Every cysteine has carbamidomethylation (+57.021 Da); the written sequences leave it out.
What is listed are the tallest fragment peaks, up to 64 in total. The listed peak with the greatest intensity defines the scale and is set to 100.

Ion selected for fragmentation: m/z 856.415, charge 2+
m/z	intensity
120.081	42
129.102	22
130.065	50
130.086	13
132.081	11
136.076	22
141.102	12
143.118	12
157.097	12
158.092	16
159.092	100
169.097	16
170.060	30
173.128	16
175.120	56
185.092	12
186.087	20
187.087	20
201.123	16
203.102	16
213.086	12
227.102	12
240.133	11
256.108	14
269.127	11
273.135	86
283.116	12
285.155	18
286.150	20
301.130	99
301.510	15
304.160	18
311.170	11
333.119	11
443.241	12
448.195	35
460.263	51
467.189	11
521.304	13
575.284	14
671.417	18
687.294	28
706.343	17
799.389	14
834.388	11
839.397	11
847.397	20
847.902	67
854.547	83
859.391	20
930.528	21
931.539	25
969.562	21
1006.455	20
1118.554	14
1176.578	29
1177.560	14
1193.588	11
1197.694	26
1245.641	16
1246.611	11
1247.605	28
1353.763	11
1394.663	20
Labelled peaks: y1 +R 175.120, y2 +E 304.160, y3 +R 460.263, y4 +D 575.284, y10 1193.588, y12++ +FA 706.343, y13++ +W 799.389, b2 +NW 301.130, b3 +F 448.195, y1-NH3 158.092, y2-H2O 286.150, y3-NH3 443.241, y5-NH3 687.294, y7-NH3 859.391, y8-NH3 1006.455, y9-H2O 1118.554, y10-NH3 1176.578, y11-H2O 1246.611, y11-NH3 1247.605, y12-NH3 1394.663, b2-H2O 283.116, a2 273.135, precursor-H2O++ 847.397, precursor-NH3++ 847.902, immonium F 120.081, immonium W 159.092
Top candidate: NWFAGLFATEDRER
Est. probability: 99%
Modifications: none | Molecular formula: C77H110N22O23 | Theoretical neutral mass: 1710.8114 Da | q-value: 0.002 | From protein: Enoyl-CoA hydratase-related protein (OGH68_25760, A0ABY6IED3) | Location: 226-239 | Measured neutral mass: 1710.815 Da | Order not shown by the fragments: G5-E10

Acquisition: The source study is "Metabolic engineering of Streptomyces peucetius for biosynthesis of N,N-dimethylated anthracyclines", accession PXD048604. Sample origin: Streptomyces peucetius subsp. caesius. Digestion of the proteins employed trypsin. The mass spectrometer used was Q Exactive HF, with HCD as the fragmentation method.